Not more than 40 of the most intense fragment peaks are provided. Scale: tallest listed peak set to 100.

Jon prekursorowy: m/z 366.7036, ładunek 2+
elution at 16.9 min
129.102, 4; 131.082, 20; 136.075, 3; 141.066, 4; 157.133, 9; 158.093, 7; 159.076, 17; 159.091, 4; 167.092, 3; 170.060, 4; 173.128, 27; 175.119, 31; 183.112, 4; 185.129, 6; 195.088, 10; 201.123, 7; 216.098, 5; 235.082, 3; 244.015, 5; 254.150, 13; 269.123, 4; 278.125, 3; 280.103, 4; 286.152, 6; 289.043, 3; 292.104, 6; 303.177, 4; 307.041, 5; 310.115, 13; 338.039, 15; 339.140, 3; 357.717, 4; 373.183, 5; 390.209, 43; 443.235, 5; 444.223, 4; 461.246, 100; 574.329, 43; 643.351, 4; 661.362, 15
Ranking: {"ASLASQR": "98%"}
Formula: C29H53N11O11 | Calculated monoisotopic mass: 731.3926 Da | Error: +0.1 ppm | Backbone bonds with an ion: 6 of 6 | Observed mass: 731.393 Da
Marked peaks:
131.082: a2
141.066: b2-H2O
157.133: internal-LA-CO
158.093: y1-NH3
159.076: b2
173.128: internal-SL-CO
175.119: y1
183.112: internal-SL-H2O
185.129: internal-LA
201.123: internal-SL
216.098: internal-SQ
254.150: b3-H2O
286.152: y2-NH3
303.177: y2
373.183: y3-NH3
390.209: y3
443.235: y4-H2O
444.223: y4-NH3
461.246: y4
574.329: y5
643.351: y6-H2O
661.362: y6

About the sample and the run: The proteins had been digested by trypsin.